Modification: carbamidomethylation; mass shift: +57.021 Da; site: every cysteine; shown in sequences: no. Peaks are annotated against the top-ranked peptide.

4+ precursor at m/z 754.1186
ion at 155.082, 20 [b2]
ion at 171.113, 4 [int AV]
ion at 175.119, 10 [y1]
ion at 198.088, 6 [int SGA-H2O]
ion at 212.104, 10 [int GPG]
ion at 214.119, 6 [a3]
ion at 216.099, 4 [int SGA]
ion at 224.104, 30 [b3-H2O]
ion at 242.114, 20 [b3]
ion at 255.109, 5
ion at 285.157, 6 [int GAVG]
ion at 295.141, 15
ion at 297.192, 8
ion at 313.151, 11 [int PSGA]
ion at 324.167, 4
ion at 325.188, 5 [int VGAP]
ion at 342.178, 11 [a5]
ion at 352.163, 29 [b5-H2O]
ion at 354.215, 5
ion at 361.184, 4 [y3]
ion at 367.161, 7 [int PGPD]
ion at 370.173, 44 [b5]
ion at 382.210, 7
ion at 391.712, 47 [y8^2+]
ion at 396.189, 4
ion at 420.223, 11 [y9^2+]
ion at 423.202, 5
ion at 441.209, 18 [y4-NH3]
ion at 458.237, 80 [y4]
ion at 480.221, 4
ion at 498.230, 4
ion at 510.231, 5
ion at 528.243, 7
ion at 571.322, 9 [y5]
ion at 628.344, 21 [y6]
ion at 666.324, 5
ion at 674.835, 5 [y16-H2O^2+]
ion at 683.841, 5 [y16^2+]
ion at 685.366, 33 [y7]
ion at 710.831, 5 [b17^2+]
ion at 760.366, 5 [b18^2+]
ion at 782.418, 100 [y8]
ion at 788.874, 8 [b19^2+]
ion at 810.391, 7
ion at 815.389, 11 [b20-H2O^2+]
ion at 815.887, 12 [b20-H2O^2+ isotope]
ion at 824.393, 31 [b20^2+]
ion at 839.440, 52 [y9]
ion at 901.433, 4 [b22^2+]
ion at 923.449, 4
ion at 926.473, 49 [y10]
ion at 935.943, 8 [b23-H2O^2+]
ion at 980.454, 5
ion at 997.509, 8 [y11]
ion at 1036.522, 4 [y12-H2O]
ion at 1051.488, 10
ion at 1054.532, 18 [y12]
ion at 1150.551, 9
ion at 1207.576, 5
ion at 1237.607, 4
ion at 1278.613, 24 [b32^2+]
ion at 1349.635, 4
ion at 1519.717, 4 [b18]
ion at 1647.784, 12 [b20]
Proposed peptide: GPSGAPGPDGNKGEAGAVGAPGSAGASGPGGLPGER (fairly confident)
Modified residues: none | Precursor error: +5.6 ppm | Cleavages seen: 19 of 35 | Source protein: Collagen alpha-2(I) chain (Col1a2, Q01149) | Protein positions: 616-651 | Taxon: Mus musculus | Observed mass: 3012.445 Da | Order taken from the database: G1-P2, G4-A5, P6-A17, P21-G22, S23-A24, G34-E35

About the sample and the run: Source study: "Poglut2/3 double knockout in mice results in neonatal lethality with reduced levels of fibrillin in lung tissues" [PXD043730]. Source species: Mus musculus. Protein digestion was performed with trypsin. MS2 spectra: HCD, acquired on Q Exactive.